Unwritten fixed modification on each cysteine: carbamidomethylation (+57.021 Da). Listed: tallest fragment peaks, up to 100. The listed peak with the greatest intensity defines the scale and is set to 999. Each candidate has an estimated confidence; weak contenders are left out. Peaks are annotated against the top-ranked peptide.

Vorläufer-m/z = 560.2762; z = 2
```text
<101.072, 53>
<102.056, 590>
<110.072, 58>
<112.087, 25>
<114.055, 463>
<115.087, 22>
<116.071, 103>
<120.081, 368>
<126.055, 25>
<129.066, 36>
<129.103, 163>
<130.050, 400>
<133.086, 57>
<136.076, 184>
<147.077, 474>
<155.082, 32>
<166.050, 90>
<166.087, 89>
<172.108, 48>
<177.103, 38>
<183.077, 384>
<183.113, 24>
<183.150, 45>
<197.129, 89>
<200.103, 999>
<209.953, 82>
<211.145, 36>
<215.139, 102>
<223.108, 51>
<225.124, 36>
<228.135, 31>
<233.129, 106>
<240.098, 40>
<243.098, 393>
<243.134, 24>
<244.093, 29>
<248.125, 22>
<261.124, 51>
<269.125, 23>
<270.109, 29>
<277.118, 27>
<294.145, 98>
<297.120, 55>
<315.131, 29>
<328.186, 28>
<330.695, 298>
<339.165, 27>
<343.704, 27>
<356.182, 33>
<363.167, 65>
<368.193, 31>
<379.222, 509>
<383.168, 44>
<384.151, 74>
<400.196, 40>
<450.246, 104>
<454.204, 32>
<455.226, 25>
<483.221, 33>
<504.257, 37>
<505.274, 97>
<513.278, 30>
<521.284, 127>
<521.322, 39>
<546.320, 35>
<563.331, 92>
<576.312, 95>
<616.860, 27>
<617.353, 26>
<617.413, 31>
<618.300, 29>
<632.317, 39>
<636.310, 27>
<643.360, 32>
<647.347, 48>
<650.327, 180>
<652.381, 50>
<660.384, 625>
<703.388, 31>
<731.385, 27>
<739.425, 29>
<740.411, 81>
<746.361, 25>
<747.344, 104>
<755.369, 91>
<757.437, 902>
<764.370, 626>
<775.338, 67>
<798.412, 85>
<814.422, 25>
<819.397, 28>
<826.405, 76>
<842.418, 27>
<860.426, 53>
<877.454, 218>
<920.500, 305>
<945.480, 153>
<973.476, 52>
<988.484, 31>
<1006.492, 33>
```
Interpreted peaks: 147.077 is y1 +Q, 294.145 is y2 +F, 521.284 is y4 +RA, 650.327 is y5 +E, 764.370 is y6 +N, 877.454 is y7 +L, 1006.492 is y8 +E, 114.055 is b1 +(ac)-A, 243.098 is b2 +E, 356.182 is b3 +L, 755.369 is b6 +NER, 826.405 is b7 +A, 973.476 is b8 +F, 129.066 is y1-18, 130.050 is y1-17, 277.118 is y2-17, 504.257 is y4-17, 632.317 is y5-18, 746.361 is y6-18, 747.344 is y6-17, 860.426 is y7-17, 988.484 is y8-18, 328.186 is a3, 798.412 is a7, 945.480 is a8, 400.196 is NER internal, 513.278 is LNER internal, 101.072 is Q immonium, 102.056 is E immonium, 112.087 is R-17 immonium, 120.081 is F immonium
Ranked matches:
* (ac)-AELNERAFQ (high, 99%)
Elemental formula: C48H74N14O17
Calculated monoisotopic mass: 1118.5356 Da
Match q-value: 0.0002
Measured neutral mass: 1118.538 Da
Order not fixed by the main ion series: none

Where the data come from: This one is from Macrostomum lignano. Proteolysis was carried out with Lys-N. Acquired on Q Exactive with HCD.